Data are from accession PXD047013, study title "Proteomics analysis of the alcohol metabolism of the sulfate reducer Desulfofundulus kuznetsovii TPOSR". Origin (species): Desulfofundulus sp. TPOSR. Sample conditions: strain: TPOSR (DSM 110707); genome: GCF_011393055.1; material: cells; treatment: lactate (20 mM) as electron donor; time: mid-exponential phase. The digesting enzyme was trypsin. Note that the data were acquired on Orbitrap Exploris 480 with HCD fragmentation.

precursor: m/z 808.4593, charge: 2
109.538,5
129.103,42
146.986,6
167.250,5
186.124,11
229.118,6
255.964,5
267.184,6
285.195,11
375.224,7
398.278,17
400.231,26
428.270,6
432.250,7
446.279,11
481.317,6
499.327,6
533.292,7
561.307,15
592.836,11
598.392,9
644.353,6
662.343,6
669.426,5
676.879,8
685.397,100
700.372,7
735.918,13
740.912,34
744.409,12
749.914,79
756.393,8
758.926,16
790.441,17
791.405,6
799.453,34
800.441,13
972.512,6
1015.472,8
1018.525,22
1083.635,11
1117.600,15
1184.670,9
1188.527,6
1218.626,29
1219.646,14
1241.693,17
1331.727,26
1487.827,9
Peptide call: KGVLTVAREETGKEV
Probability: 99%
Modified residues: none; Monoisotopic mass: 1614.8941 Da; Precursor mass error: +6.2 ppm; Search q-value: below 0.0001; Protein match: PASTA domain-containing protein (SAMN02745219_00291, A0A1M6B343); Residues: 57-71; Order not fixed by the main ion series: R8-E9
Matched peaks:
mz,ion
186.124,b2
229.118,y2-18
267.184,b3-18
285.195,b3
375.224,y3
398.278,b4
432.250,y4
481.317,b5-18
499.327,b5
533.292,y5
592.836,b11(2+)
598.392,b6
662.343,y6
669.426,b7
676.879,b13-17(2+)
685.397,b13(2+)
740.912,b14-18(2+)
744.409,y14(2+)
749.914,b14(2+)
799.453,precursor-18(2+)
1018.525,y9
1083.635,b10
1117.600,y10
1184.670,b11
1218.626,y11
1241.693,b12
1331.727,y12
1487.827,y14